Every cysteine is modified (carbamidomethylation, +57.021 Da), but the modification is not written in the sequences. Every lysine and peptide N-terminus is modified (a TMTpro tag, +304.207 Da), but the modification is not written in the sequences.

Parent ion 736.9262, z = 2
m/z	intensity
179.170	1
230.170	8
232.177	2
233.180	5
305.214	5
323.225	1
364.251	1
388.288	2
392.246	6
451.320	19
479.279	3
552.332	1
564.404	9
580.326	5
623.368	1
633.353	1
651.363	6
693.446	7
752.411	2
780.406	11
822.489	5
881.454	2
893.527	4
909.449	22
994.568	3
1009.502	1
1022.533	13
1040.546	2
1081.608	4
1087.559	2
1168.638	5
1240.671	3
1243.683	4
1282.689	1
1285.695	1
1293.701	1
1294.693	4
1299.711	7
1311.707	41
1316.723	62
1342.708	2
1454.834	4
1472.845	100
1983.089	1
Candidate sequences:
- SSTAEEIK (99%)
Mods: only the fixed ones
Chemical formula: C51[13C]14H111N11[15N]4O22
Monoisotopic mass: 1471.8379 Da
Precursor mass error: -0.0 ppm
Intensity explained: 59%
Bond coverage: 7 of 7
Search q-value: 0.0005
Protein: Cofilin-2 (CFL2, A0A9F2WB31)
Position in protein: 6-13
Protein's organism: Python bivittatus
Annotation: 305.214: cleaved tag, 364.251: a(1), 392.246: b(1), 451.320: y(1), 479.279: b(2), 552.332: a(3), 564.404: y(2), 580.326: b(3), 623.368: a(4), 633.353: b(4)-18, 651.363: b(4), 693.446: y(3), 752.411: a(5), 780.406: b(5), 822.489: y(4), 881.454: a(6), 893.527: y(5), 909.449: b(6), 994.568: y(6), 1022.533: b(7), 1081.608: y(7), 1472.845: p

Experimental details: Source species: Python bivittatus. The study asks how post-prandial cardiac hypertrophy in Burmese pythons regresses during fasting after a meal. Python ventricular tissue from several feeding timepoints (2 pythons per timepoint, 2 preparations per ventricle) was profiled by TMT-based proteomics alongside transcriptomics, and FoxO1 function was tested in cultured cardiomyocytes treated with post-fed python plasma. The sample: material: heart ventricle tissue; mixed: pooled feeding timepoints (TMT multiplex). The peptides come from proteins digested with trypsin. Instrument: Q Exactive HF-X. Note that fragments of known charge are reported as if singly charged.